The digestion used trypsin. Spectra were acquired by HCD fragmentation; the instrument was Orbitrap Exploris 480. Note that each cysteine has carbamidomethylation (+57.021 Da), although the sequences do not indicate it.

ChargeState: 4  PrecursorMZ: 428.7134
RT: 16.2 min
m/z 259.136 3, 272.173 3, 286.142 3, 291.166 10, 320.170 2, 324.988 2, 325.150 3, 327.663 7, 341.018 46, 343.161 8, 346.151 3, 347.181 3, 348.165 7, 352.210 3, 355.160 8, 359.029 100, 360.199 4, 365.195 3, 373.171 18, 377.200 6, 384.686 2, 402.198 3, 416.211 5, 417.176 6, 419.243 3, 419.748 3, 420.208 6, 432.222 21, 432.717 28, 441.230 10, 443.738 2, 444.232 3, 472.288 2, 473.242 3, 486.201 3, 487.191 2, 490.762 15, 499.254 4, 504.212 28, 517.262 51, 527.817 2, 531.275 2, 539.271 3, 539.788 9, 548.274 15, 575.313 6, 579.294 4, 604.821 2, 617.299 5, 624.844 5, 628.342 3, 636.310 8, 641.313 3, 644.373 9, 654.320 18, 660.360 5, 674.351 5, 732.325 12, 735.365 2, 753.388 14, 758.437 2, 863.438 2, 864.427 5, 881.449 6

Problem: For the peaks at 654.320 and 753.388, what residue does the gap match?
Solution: Taking the difference yields 99.068, in agreement with valine (V), residue mass 99.068.

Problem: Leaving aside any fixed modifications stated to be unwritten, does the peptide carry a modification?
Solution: Modifications to report: none.

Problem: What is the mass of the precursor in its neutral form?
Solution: 1710.824 Da, the result of (m/z minus 1.00728) times 4.

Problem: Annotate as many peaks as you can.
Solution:
  259.136 y5(2+)
  291.166 y3
  327.663 y6(2+)
  343.161 internal DVQ
  355.160 b3-H2O
  365.195 internal QVH
  373.171 b3
  377.200 y7(2+)
  402.198 y4-H2O
  420.208 y4
  432.222 y8-H2O(2+)
  432.717 y8-NH3(2+)
  441.230 y8(2+)
  486.201 b4-H2O
  487.191 b4-NH3
  490.762 y9(2+)
  499.254 y5-H2O
  504.212 b4
  517.262 y5
  539.271 y10-H2O(2+)
  548.274 y10(2+)
  604.821 y11(2+)
  617.299 b5
  636.310 y6-H2O
  654.320 y6
  732.325 b6
  753.388 y7
  863.438 y8-H2O
  864.427 y8-NH3
  881.449 y8

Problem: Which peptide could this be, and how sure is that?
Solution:
1) DKEMLDVQVHPEGSK (prob. 0.99)